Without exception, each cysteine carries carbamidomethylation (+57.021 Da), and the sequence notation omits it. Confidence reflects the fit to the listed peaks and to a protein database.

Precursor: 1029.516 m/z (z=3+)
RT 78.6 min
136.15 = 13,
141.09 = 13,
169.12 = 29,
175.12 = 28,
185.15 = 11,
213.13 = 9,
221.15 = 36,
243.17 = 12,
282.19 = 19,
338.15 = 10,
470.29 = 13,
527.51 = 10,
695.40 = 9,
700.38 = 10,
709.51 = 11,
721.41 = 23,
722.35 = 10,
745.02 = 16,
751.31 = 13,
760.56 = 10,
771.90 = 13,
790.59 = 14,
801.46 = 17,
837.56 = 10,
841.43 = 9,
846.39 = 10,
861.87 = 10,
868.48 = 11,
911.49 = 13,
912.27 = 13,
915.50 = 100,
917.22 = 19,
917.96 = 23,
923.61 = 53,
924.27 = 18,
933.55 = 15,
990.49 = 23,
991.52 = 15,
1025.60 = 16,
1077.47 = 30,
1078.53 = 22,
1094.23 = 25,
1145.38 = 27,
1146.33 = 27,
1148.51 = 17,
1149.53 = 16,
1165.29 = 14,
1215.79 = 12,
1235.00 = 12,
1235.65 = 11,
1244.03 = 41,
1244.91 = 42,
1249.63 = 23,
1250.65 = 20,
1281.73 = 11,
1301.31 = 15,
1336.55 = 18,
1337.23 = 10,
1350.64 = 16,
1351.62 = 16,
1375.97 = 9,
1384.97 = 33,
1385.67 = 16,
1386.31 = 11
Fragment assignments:
175.12  y1 +R
721.41  y6
933.55  y8 +PD
990.49  y9 +G
1077.47  y10 +S
1148.51  y11 +A
1249.63  y12 +T
1350.64  y13 +T
1244.03  y24++
923.61  y27+++ +PAL
221.15  b2 +YG
915.50  y8-H2O
470.29  b5-H2O
136.15  immonium Y
722.35  y6 iso1
991.52  y9 iso1
1078.53  y10 iso1
1250.65  y12 iso1
1351.62  y13 iso1
Likeliest peptide: YGVPALGTAAHAYTLLHTTASGPDEQAAFR
How sure: highly likely
Mods: none | Calculated monoisotopic mass: 3085.5257 Da | Bond coverage: 11 of 29 | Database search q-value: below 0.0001 | From protein: Nicotinate phosphoribosyltransferase (MSMEI_4784, I7G6B0) | Location: 185-214

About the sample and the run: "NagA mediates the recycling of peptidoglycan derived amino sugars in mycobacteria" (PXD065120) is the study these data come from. Species: Mycolicibacterium smegmatis. Sample conditions: material: whole cells; medium: Middlebrook 7H9; time: mid-exponential phase (OD600 0.8); genotype: wild type. Protease used: trypsin. The peptides were measured on Orbitrap Fusion. Fragment m/z values are accurate only to about 0.5.